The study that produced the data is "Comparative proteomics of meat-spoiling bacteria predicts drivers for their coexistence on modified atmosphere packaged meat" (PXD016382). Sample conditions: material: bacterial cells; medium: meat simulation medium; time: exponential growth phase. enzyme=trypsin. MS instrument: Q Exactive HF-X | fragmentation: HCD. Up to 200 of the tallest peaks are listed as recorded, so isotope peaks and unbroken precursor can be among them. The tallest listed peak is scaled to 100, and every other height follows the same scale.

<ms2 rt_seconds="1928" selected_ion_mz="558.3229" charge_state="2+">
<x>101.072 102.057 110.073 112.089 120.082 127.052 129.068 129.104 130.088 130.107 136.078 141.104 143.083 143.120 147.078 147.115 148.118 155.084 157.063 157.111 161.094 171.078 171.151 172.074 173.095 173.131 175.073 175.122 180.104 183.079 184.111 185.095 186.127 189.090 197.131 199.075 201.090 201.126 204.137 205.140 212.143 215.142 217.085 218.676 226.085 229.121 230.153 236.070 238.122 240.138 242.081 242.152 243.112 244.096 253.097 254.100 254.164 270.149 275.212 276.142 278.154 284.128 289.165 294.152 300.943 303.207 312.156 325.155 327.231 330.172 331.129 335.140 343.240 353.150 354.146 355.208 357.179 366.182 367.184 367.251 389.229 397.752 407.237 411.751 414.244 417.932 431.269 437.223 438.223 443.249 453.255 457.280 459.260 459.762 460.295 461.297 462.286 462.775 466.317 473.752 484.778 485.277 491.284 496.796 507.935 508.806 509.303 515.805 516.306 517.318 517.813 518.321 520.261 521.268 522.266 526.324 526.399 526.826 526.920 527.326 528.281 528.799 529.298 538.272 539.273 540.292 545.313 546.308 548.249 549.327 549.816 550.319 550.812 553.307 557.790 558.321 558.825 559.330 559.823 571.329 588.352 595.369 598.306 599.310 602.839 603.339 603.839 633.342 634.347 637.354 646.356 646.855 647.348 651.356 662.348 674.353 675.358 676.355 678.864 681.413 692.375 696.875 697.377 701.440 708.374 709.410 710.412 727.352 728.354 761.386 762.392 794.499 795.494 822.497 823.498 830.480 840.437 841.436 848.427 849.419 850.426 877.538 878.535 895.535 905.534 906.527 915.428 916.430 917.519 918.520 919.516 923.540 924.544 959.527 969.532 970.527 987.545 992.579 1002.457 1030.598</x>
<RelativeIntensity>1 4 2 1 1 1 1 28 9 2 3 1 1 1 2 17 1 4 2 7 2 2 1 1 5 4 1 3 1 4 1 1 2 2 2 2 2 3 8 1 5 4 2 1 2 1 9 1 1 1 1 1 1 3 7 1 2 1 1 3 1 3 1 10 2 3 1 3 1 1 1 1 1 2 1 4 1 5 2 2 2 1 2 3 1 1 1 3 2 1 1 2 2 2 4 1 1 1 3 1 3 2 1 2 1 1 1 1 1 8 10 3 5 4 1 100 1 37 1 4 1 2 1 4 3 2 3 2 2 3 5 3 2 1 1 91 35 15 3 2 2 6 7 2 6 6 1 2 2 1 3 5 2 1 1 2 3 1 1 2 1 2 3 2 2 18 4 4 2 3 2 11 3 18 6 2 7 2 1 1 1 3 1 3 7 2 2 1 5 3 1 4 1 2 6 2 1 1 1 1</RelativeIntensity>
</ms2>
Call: RPIVENLM(ox)K (confident)
Modified residues: oxidation on M8 | Chemical formula: C48H86N14O14S | Matched intensity: 57% | Protein match: ATP synthase subunit delta (atpH, A0AAW9K4M0) | Protein positions: 61-69 | Species: Carnobacterium maltaromaticum | Order not fixed by the main ion series: R1-P2
Labelled peaks:
102.057 → imm. E
112.089 → imm. R-17
129.104 → y1-18
130.088 → y1-17
130.107 → y1-18 iso1
147.115 → y1
148.118 → y1 iso1
230.153 → y2-64
254.164 → b2
276.142 → y2-18
294.152 → y2
343.240 → y3-64
355.208 → b6^2
367.251 → b3
389.229 → y3-18
407.237 → y3
411.751 → b7^2
457.280 → y4-64
466.317 → b4
526.324 → prec-64^2
526.826 → prec-64^2 iso1
527.326 → prec-64^2 iso2
549.816 → prec-17^2
550.319 → prec-17^2 iso1
558.321 → prec^2
558.825 → prec^2 iso1
559.330 → prec^2 iso2
595.369 → b5
681.413 → a6
709.410 → b6
710.412 → b6 iso1
794.499 → a7
822.497 → b7
823.498 → b7 iso1
895.535 → y8-64
905.534 → b8-64
969.532 → b8
970.527 → b8 iso1
Likely also present: DHLATIGNSSENQVGK/3 at m/z 557.28, with y2 204.137, b2 253.097, y3 303.207, b3 366.182, y4 431.269, b4 437.223, b5 538.272, y5 545.313, b6 651.356, y6 674.353, b7 708.374, y7 761.386, y8 848.427